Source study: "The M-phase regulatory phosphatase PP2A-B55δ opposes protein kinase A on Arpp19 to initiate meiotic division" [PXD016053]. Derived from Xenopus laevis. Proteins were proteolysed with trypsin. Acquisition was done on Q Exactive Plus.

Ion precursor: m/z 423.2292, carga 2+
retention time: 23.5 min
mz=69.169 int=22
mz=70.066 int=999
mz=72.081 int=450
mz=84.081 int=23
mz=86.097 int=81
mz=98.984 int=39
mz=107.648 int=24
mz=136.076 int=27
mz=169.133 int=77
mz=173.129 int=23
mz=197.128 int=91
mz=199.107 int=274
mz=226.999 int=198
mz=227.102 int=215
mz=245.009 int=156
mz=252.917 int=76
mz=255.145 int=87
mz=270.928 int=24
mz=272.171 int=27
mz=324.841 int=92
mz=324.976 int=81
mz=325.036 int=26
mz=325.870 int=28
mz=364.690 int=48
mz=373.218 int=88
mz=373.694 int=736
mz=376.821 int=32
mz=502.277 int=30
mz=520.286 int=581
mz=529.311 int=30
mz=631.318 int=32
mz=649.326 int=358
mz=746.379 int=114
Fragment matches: 272.171 -> y2 | 373.218 -> y3 | 520.286 -> y4 | 649.326 -> y5 | 746.379 -> y6 | 373.694 -> y6^2+ | 197.128 -> b2 | 255.145 -> y2-17 | 502.277 -> y4-18 | 631.318 -> y5-18 | 364.690 -> y6-18^2+ | 169.133 -> a2 | 199.107 -> internal TP | 227.102 -> internal PE | 70.066 -> imm P | 72.081 -> imm V
Sequence: VPEFTPR, probability 99%
Modified residues: none; Elemental formula: C39H60N10O11; Monoisotopic mass: 844.4443 Da; Share of listed intensity explained: 81%; Cleavages seen: 5 of 6; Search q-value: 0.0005; Precursor neutral mass: 844.444 Da